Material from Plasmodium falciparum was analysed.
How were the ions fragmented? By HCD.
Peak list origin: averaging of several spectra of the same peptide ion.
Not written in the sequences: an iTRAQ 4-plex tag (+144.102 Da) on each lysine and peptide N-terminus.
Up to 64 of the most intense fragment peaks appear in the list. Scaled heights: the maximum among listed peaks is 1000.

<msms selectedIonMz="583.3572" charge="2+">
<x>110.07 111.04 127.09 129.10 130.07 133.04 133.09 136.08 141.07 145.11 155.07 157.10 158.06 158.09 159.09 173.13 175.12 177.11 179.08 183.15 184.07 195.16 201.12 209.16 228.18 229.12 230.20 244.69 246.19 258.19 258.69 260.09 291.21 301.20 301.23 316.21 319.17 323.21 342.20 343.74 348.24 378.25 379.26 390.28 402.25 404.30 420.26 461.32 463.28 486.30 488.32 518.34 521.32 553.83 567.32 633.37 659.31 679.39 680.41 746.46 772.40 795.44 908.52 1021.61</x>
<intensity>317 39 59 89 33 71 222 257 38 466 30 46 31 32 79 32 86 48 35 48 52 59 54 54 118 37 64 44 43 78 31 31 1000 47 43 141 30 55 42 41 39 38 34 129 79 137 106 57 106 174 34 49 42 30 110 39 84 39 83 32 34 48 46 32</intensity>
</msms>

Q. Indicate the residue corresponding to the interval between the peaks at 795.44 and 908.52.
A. A difference of 113.08 is observed; it matches leucine or isoleucine (L/I), residue mass 113.08.

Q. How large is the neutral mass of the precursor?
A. That works out to 1164.700 Da: (m/z − 1.00728) × 2.

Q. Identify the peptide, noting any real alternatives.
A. ILDIFEK - 90% or IVEFIEK - 5%

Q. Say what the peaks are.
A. 291.21: y1; 420.26: y2; 567.32: y3; 680.41: y4; 795.44: y5; 908.52: y6; 258.19: b1; 486.30: b3; 746.46: b5; 402.25: y2-H2O; 230.20: a1; 342.20: int LDI; 145.11: whole tag

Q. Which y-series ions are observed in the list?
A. y1, y2, y3, y4, y5 and y6.

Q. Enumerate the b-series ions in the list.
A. b1, b3 and b5.